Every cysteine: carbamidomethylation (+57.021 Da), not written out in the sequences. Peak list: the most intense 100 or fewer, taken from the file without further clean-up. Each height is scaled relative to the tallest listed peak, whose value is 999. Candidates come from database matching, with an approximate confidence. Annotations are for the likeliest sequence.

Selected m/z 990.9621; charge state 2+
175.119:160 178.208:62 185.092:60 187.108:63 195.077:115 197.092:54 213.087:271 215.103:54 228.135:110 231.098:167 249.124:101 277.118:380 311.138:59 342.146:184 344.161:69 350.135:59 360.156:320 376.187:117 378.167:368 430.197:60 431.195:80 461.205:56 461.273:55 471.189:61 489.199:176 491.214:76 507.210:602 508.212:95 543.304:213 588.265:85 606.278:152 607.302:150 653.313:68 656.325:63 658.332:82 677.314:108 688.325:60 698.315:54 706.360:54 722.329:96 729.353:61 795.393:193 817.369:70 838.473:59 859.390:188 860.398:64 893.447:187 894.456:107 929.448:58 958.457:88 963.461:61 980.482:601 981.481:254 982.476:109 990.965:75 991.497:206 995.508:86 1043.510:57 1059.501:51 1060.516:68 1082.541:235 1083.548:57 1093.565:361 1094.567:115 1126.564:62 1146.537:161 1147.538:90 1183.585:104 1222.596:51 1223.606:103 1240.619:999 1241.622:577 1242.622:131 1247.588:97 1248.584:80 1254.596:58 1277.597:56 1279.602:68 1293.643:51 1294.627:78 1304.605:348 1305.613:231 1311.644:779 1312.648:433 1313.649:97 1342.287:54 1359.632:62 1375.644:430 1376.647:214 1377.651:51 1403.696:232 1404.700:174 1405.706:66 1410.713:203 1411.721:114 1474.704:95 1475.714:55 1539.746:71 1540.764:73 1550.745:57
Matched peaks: 1311.644 y12-CH4SO, 507.210 b4, 1312.648 y12-CH4SO isotope, 1375.644 y12, 378.167 b3, 1304.605 y11, 360.156 b3-H2O, 213.087 b2-H2O, 1082.541 y9-CH4SO, 1305.613 y11 isotope, 1376.647 y12 isotope, 543.304 y4-CH4SO, 1410.713 y13-CH4SO, 795.393 y6-CH4SO, 859.390 y6, 489.199 b4-H2O, 231.098 b2, 1146.537 y9, 175.119 y1, 606.278 b5, 607.302 y4, 376.187 internal FEV, 1411.721 y13-CH4SO isotope, 228.135 internal VAG, 677.314 b6, 894.456 y7-CH4SO, 1183.585 y10-CH4SO, 1313.649 y12-CH4SO 2nd isotope, 1247.588 y10, 722.329 y5, 1474.704 y13, 508.212 b4 isotope, 1147.538 y9 isotope, 958.457 y7, 995.508 y8-CH4SO, 588.265 b5-H2O, 658.332 y5-CH4SO, 1248.584 y10 isotope, 990.965 p++, 1539.746 y14-CH4SO, 817.369 b8-H2O, 860.398 y6 isotope, 656.325 y12-CH4SO++, 688.325 y12++, 1083.548 y9-CH4SO isotope, 1475.714 y13 isotope, 1377.651 y12 2nd isotope, 1059.501 y8
Sequences that fit:
1) [+42.0106]-STFEVAGTSTVHDWVM[+15.9949]R (0.75)
2) [+42.0106]-STFEVAGTSTVHDW[+15.9949]VMR (0.15)
The doubt is over which residue is modified.
Species: Flavobacterium johnsoniae
Precursor neutral mass: 1979.910 Da

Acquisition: The biological material was derived from Flavobacterium johnsoniae UW101. Sample details: strain: UW101; extract: SDS-PAGE gel bands, trypsin digest. Protease used: trypsin. The peptides were measured on Orbitrap Fusion Lumos.